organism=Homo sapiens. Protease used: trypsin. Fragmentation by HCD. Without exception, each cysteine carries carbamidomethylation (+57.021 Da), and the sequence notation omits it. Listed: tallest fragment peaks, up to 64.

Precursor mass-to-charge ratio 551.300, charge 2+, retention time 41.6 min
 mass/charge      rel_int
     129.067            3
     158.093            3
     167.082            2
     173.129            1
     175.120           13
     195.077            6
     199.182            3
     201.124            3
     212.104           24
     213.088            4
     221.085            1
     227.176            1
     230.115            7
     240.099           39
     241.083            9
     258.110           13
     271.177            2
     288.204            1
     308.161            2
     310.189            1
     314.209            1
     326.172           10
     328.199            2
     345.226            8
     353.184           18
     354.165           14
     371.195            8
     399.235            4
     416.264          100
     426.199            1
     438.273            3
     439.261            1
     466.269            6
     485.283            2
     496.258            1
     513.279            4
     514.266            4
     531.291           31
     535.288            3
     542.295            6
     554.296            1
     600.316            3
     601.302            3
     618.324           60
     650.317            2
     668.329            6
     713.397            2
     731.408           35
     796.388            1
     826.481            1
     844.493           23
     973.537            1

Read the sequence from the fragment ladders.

From precursor m/z 551.300 and charge 2+, the neutral mass comes to 1100.585 Da.

Reading from the C-terminal end, the y series starts at water plus a proton (19.018):
y1 175.120: +156.102 = R
y2 288.204: +113.084 = L/I
y3 345.226: +57.022 = G
y4 416.264: +71.038 = A
y5 531.291: +115.027 = possibly D
y6 618.324: +87.033 = S
y7 731.408: +113.084 = L/I
y8 844.493: +113.085 = L/I
y9 973.537: +129.044 = E
The last y ion falls 128.06 short of MH+, which corresponds to Q

The b ladder begins at 1.007 (a proton) and is read from the N-terminus:
b2 258.110: +257.103 = a gap that fits A + W, or C(+57.02) + P, or E + Q (order open)
b3 371.195: +113.085 = L/I

These steps get as far as QELLS<gap 115.027>AGLR, leaving the gaps open. L = Leu or Ile.

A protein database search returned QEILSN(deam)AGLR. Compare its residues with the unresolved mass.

N(deam) accounts for the 115.027 gap (calc. 115.027).
The whole peptide comes to 1100.583 Da, against 1100.585 measured.

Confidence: firm
Fragment annotation: 175.12 is y1; 288.20 is y2; 345.23 is y3; 416.26 is y4; 531.29 is y5; 618.32 is y6; 731.41 is y7; 844.49 is y8; 973.54 is y9; 258.11 is b2; 371.20 is b3; 158.09 is y1-NH3; 271.18 is y2-NH3; 328.20 is y3-NH3; 399.24 is y4-NH3; 514.27 is y5-NH3; 600.32 is y6-H2O; 601.30 is y6-NH3; 713.40 is y7-H2O; 826.48 is y8-H2O; 240.10 is b2-H2O; 241.08 is b2-NH3; 353.18 is b3-H2O; 354.17 is b3-NH3; 466.27 is b4-H2O; 668.33 is b6-H2O; 796.39 is b8-H2O; 230.12 is a2; 542.30 is precursor-H2O++; 129.07 is internal AG; 173.13 is internal LS-CO; 199.18 is internal IL-CO; 201.12 is internal LS; 227.18 is internal IL; 314.21 is internal ILS